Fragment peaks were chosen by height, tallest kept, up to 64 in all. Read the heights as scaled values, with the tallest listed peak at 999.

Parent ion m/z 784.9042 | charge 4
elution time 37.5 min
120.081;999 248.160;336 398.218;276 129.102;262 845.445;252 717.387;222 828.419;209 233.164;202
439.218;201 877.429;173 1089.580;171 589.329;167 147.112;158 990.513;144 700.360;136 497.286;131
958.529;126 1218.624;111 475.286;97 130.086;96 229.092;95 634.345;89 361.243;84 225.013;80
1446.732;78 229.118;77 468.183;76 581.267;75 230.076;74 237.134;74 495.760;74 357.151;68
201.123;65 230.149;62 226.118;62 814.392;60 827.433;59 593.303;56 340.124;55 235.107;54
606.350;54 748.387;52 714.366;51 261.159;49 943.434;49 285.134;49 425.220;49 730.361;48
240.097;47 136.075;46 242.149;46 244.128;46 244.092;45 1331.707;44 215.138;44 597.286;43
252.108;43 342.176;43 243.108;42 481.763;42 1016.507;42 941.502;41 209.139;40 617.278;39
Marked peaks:
120.081	imm F
129.102	y1-H2O
130.086	y1-NH3
147.112	y1
201.123	int. VE-CO
209.139	int. HV-CO
215.138	int. IT
229.092	int. NN
229.118	int. VE
230.076	int. ND
230.149	y2-H2O
233.164	a2
237.134	int. HV
242.149	int. LQ
243.108	int. QN
244.092	int. NE
244.128	int. DK
248.160	y2
252.108	int. HN
261.159	b2
285.134	int. FH
342.176	int. NNI
357.151	int. QNN
361.243	y3
398.218	b3
439.218	b7^2
475.286	y4
495.760	b8^2
497.286	b4
589.329	y5
606.350	a5
634.345	b5
700.360	y6-NH3
717.387	y6
748.387	b6
827.433	y7-H2O
828.419	y7-NH3
845.445	y7
877.429	b7
941.502	y8-NH3
958.529	y8
990.513	b8
1016.507	b17^2
1089.580	b9
1218.624	b10
1331.707	b11
1446.732	b12
Candidate peptides:
- IFHVHNELVELDKEVNDFLQQNNITK - 99%
PTMs: none
Monoisotopic mass: 3135.5989 Da
Precursor mass error: -3.6 ppm
Backbone bonds with an ion: 20 of 25
Organism: Kuenenia stuttgartiensis
Residues the ladder does not order: I1-F2, K13-D17

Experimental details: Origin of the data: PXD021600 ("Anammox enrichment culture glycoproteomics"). Organisms in this study: Candidatus Kuenenia stuttgartensis and Candidatus Brocadia sapporoensis. The sample: material: enrichment culture biomass. Proteins were digested with trypsin. The fragmentation method was HCD, and the measurements were made on Q Exactive.